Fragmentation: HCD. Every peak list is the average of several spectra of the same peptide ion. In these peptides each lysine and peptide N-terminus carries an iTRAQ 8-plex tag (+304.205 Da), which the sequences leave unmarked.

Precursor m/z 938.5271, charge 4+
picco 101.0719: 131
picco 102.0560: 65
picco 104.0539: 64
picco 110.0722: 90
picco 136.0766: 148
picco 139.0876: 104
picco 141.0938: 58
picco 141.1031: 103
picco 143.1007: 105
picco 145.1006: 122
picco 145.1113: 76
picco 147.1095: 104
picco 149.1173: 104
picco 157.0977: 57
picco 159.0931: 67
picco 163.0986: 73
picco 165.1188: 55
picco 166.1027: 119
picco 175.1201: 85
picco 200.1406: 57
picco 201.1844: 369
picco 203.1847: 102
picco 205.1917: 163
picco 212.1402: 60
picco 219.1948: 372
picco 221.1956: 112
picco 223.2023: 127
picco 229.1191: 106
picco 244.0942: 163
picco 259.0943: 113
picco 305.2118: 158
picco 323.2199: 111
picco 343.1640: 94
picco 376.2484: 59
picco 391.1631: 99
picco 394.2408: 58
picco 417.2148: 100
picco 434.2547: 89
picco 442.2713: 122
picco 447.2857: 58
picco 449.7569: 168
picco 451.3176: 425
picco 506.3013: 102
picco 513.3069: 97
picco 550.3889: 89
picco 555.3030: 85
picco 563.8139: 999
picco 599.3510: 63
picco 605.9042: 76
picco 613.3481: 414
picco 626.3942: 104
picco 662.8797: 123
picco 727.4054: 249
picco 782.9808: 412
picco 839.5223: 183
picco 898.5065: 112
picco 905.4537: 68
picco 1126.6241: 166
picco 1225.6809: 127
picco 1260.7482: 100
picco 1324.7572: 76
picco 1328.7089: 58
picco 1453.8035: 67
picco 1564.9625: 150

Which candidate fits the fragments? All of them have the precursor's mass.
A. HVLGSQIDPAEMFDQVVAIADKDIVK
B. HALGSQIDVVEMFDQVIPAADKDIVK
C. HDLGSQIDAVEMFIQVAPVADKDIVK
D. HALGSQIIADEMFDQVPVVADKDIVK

B; HALGSQIDVVEMFDQVIPAADKDIVK. b and y ions matched: 4 for A, 20 for B, 5 for C and 9 for D.

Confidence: 0.99
Assigned peaks:
101.0719 → imm. Q
102.0560 → imm. E
104.0539 → imm. M
110.0722 → imm. H
229.1191 → int. ID
244.0942 → int. DQ
305.2118 → tag ion
343.1640 → int. DQV
391.1631 → int. FDQ
442.2713 → b1+
449.7569 → b6++
451.3176 → y1+
506.3013 → b7++
513.3069 → b2+
550.3889 → y2+
555.3030 → b8-NH3++
563.8139 → b8++
605.9042 → y5++
613.3481 → b9++
626.3942 → b3+
662.8797 → b10++
727.4054 → b11++
782.9808 → y9++
839.5223 → y10++
898.5065 → b6+
1126.6241 → b8+
1225.6809 → b9+
1324.7572 → b10+
1453.8035 → b11+
1564.9625 → y9+